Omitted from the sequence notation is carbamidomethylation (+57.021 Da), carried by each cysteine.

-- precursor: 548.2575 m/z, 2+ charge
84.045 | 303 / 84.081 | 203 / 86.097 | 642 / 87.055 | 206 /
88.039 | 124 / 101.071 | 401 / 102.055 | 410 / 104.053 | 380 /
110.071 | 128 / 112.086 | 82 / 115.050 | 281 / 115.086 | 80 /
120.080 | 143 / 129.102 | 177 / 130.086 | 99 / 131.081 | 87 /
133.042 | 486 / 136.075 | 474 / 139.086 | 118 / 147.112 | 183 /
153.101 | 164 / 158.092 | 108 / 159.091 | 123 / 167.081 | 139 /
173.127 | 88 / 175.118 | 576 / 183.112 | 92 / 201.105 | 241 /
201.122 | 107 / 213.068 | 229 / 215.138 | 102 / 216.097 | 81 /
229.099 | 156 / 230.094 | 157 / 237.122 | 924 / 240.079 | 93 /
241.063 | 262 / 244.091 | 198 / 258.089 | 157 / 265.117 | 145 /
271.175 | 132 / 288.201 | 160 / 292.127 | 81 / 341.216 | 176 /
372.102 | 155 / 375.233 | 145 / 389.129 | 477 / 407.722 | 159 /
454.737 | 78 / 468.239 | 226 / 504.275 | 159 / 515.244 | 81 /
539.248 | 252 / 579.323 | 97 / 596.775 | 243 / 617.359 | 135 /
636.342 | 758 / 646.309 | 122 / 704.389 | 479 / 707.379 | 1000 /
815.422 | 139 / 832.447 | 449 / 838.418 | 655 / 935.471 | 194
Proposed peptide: CPMAGYQIR [very high]
PTMs: only the fixed ones | Calculated mass: 1094.5001 Da | Intensity explained: 53% | Backbone bonds with an ion: 7 of 8 | Protein: Plastin-3 (LOC115568982, A0A671WPF7) | Precursor neutral mass: 1094.500 Da
Explained peaks:
707.38 y6+
636.34 y5+
838.42 y7+
86.10 imm. L/I
175.12 y1+
133.04 a1+
389.13 b3+
136.08 imm. Y
101.07 imm. Q
104.05 imm. M
84.05 imm. Q-NH3
539.25 parent-H2O++
201.11 PM-CO internal
468.24 y8++
935.47 y8+
288.20 y2+
258.09 b2+
230.09 a2+
229.10 PM internal
271.18 y2-NH3+
158.09 y1-NH3+
579.32 y4+
240.08 b2-H2O+
112.09 imm. R-NH3
292.13 YQ internal

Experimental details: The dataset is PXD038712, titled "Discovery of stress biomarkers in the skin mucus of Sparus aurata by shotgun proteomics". The sample is from Sparus aurata. The sample: material: skin mucus; treatment: hypoxia. Protein cleavage by trypsin. The data come from Q Exactive.